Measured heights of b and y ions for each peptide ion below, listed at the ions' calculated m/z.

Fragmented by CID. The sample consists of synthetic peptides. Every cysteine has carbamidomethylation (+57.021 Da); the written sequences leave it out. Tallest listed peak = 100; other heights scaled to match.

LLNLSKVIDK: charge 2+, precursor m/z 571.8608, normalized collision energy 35
227.175 15 [b2], 262.140 16 [y2], 335.218 1 [b6^2], 341.218 32 [b3], 345.213 5 [y6^2]
375.224 11 [y3], 401.755 2 [y7^2], 441.295 3 [b8^2], 454.302 7 [b4], 458.777 100 [y8^2]
474.292 15 [y4], 515.319 48 [y9^2], 541.334 7 [b5], 602.387 13 [y5], 669.429 4 [b6]
689.419 64 [y6], 768.498 15 [b7], 802.503 27 [y7], 881.582 23 [b8], 916.546 87 [y8]
996.609 31 [b9], 1029.630 2 [y9]

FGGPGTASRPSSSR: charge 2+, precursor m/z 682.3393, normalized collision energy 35
205.097 1 [b2], 262.119 5 [b3], 262.151 5 [y2], 349.183 5 [y3], 359.171 2 [b4]
416.193 2 [b5], 416.209 2 [b9^2], 424.223 3 [y8^2], 436.215 7 [y4], 474.746 6 [y9^2]
503.257 4 [y10^2], 508.251 1 [b11^2], 517.241 7 [b6], 533.268 100 [y5], 551.767 24 [b12^2]
551.784 24 [y11^2], 580.294 18 [y12^2], 588.278 7 [b7], 595.283 6 [b13^2], 608.805 17 [y13^2]
675.310 1 [b8], 689.369 1 [y6], 776.401 3 [y7], 831.411 58 [b9], 847.438 3 [y8]
928.464 4 [b10], 1015.496 6 [b11], 1102.528 2 [b12], 1102.560 2 [y11], 1159.581 2 [y12]
1189.560 17 [b13]

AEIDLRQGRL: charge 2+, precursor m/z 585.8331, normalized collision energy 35
201.087 3 [b2], 288.203 1 [y2], 314.171 1 [b3], 315.196 46 [y5^2], 345.224 2 [y3]
371.738 100 [y6^2], 429.198 13 [b4], 429.251 13 [y7^2], 442.235 1 [b8^2], 473.283 9 [y4]
485.793 34 [y8^2], 520.286 10 [b9^2], 542.282 1 [b5], 550.315 1 [y9^2], 629.384 1 [y5]
698.383 3 [b6], 742.468 1 [y6], 826.442 1 [b7], 857.495 1 [y7], 883.463 1 [b8]
970.579 1 [y8], 1039.564 1 [b9], 1099.622 1 [y9]

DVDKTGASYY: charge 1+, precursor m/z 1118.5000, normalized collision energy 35
330.130 3 [b3], 345.145 4 [y2], 432.177 3 [y3], 458.225 14 [b4], 503.214 1 [y4]
559.272 39 [b5], 560.235 24 [y5], 616.294 12 [b6], 661.283 18 [y6], 687.331 69 [b7]
774.363 44 [b8], 789.378 62 [y7], 904.405 49 [y8], 937.426 100 [b9], 1003.473 47 [y9]

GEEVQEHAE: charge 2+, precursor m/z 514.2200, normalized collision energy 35
148.060 2 [y1], 187.071 32 [b2], 219.098 7 [y2], 307.132 2 [y5^2], 316.114 45 [b3]
356.156 25 [y3], 405.175 4 [b7^2], 415.182 42 [b4], 421.188 34 [y7^2], 440.693 12 [b8^2]
485.199 54 [y4], 543.241 23 [b5], 613.258 100 [y5], 672.284 11 [b6], 712.326 58 [y6]
809.342 10 [b7], 841.369 63 [y7], 880.380 18 [b8]

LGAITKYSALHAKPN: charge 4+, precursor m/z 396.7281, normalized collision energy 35
133.061 1 [y1], 171.113 1 [b2], 189.440 1 [y5^3], 215.126 1 [y4^2], 227.134 1 [y6^3]
230.114 1 [y2], 242.150 1 [b3], 279.824 1 [y8^3], 283.656 2 [y5^2], 292.692 1 [b6^2]
334.179 1 [y9^3], 340.198 1 [y6^2], 355.234 1 [b4], 358.208 1 [y3], 374.224 1 [b7^2]
375.716 1 [y7^2], 376.877 1 [y10^3], 385.889 1 [b11^3], 409.568 1 [b12^3], 410.559 2 [y11^3]
417.740 1 [b8^2], 419.233 1 [y8^2], 429.246 1 [y4], 448.254 4 [y12^3], 452.266 1 [b13^3]
453.258 1 [b9^2], 456.282 1 [b5], 484.617 1 [b14^3], 490.940 100 [y14^3], 500.764 3 [y9^2]
564.812 1 [y10^2], 566.305 1 [y5], 578.330 1 [b11^2], 584.377 1 [b6], 613.848 1 [b12^2]
615.336 2 [y11^2], 671.878 1 [y12^2], 677.896 1 [b13^2], 679.389 1 [y6], 707.396 1 [y13^2]
750.426 1 [y7], 834.472 1 [b8], 837.458 1 [y8], 905.509 1 [b9], 1000.521 1 [y9]

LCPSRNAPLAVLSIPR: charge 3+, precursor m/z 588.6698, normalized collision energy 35
175.119 1 [y1], 193.132 1 [y3^2], 272.172 3 [y2], 274.122 9 [b2], 293.190 1 [y5^2]
342.724 1 [y6^2], 371.175 1 [b3], 378.242 1 [y7^2], 385.256 9 [y3], 400.198 1 [b7^2]
434.784 1 [y8^2], 448.724 2 [b8^2], 458.207 2 [b4], 472.288 21 [y4], 483.311 5 [y9^2]
505.266 6 [b9^2], 518.829 1 [y10^2], 540.785 18 [b10^2], 575.851 11 [y11^2], 585.372 2 [y5]
614.308 1 [b5], 646.861 19 [b12^2], 653.901 1 [y12^2], 684.440 7 [y6], 690.377 16 [b13^2]
697.417 2 [y13^2], 728.351 1 [b6], 745.944 100 [y14^2], 746.919 11 [b14^2], 755.477 4 [y7]
795.445 1 [b15^2], 799.388 3 [b7], 825.959 2 [y15^2], 868.561 1 [y8], 896.441 1 [b8]
965.614 2 [y9], 1009.525 1 [b9], 1036.651 1 [y10], 1080.562 1 [b10], 1179.630 1 [b11]
1379.746 1 [b13]

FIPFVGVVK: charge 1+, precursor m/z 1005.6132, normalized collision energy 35
345.250 1 [y3], 358.213 2 [b3], 402.271 9 [y4], 501.340 9 [y5], 505.281 2 [b4]
604.349 7 [b5], 648.408 3 [y6], 661.371 7 [b6], 745.461 100 [y7], 760.439 29 [b7]
858.545 2 [y8], 859.508 23 [b8]

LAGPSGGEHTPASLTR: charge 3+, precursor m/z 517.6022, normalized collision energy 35
175.119 1 [y1], 185.128 5 [b2], 195.129 1 [y3^2], 238.645 1 [y4^2], 242.150 2 [b3]
274.164 1 [y5^2], 276.167 1 [y2], 322.690 4 [y6^2], 339.203 1 [b4], 373.214 1 [y7^2]
389.251 1 [y3], 403.693 1 [b9^2], 426.235 1 [b5], 441.743 1 [y8^2], 454.217 5 [b10^2]
476.283 1 [y4], 483.256 2 [b6], 534.775 1 [y10^2], 538.262 1 [b12^2], 540.278 1 [b7]
547.320 1 [y5], 563.286 3 [y11^2], 581.778 1 [b13^2], 606.802 3 [y12^2], 644.373 6 [y6]
655.328 12 [y13^2], 669.320 1 [b8], 683.839 100 [y14^2], 688.844 1 [b15^2], 719.358 21 [y15^2]
745.420 1 [y7], 806.379 1 [b9], 882.479 1 [y8], 907.427 1 [b10], 1068.543 1 [y10]
1125.565 1 [y11]

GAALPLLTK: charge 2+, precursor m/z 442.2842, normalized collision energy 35
129.066 2 [b2], 147.113 1 [y1], 200.103 17 [b3], 237.668 1 [y4^2], 248.160 4 [y2]
286.194 5 [y5^2], 313.187 40 [b4], 342.736 2 [y6^2], 361.245 1 [y3], 378.255 10 [y7^2]
410.240 1 [b5], 413.773 2 [y8^2], 474.329 1 [y4], 523.324 1 [b6], 571.381 100 [y5]
636.408 5 [b7], 684.465 13 [y6], 737.456 2 [b8], 755.503 18 [y7], 826.540 1 [y8]

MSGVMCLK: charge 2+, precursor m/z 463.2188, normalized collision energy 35
147.113 3 [y1], 219.080 32 [b2], 260.197 3 [y2], 276.101 5 [b3], 276.138 5 [y4^2]
354.183 1 [y6^2], 375.170 23 [b4], 397.699 5 [y7^2], 420.228 9 [y3], 506.210 4 [b5]
551.268 59 [y4], 650.336 9 [y5], 666.241 2 [b6], 707.358 100 [y6], 779.325 6 [b7]
794.390 74 [y7]

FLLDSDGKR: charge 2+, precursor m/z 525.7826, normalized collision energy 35
175.119 3 [y1], 238.135 1 [y4^2], 261.160 39 [b2], 281.651 3 [y5^2], 303.214 1 [y2]
339.164 2 [y6^2], 360.235 12 [y3], 374.244 6 [b3], 395.706 56 [y7^2], 452.248 20 [y8^2]
475.262 5 [y4], 489.271 11 [b4], 562.294 31 [y5], 576.303 1 [b5], 677.321 52 [y6]
691.330 4 [b6], 748.351 1 [b7], 790.405 100 [y7], 876.446 2 [b8], 903.489 3 [y8]

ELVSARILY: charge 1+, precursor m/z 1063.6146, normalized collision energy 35
295.165 1 [y2], 342.202 2 [b3], 408.249 1 [y3], 429.234 2 [b4], 500.271 3 [b5]
564.350 7 [y4], 635.388 12 [y5], 656.373 67 [b6], 722.420 8 [y6], 769.457 24 [b7]
821.488 7 [y7], 882.541 78 [b8], 934.572 100 [y8]

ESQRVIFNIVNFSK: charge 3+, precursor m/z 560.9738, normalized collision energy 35
191.110 1 [y3^2], 217.082 2 [b2], 234.145 3 [y2], 248.132 1 [y4^2], 251.124 1 [b4^2]
297.666 2 [y5^2], 300.659 2 [b5^2], 345.140 1 [b3], 354.208 5 [y6^2], 357.201 7 [b6^2]
381.213 4 [y3], 411.229 7 [y7^2], 430.735 9 [b7^2], 484.764 28 [y8^2], 487.756 12 [b8^2]
495.256 27 [y4], 501.242 3 [b4], 541.306 6 [y9^2], 544.298 59 [b9^2], 590.840 2 [y10^2]
594.325 100 [y5], 600.310 4 [b5], 650.854 4 [b11^2], 707.409 21 [y6], 713.394 10 [b6]
724.388 5 [b12^2], 732.920 5 [y12^2], 767.904 8 [b13^2], 776.436 5 [y13^2], 821.452 20 [y7]
860.462 8 [b7], 968.520 20 [y8], 974.505 5 [b8], 1081.604 1 [y9], 1087.589 1 [b9]
1186.658 1 [b10]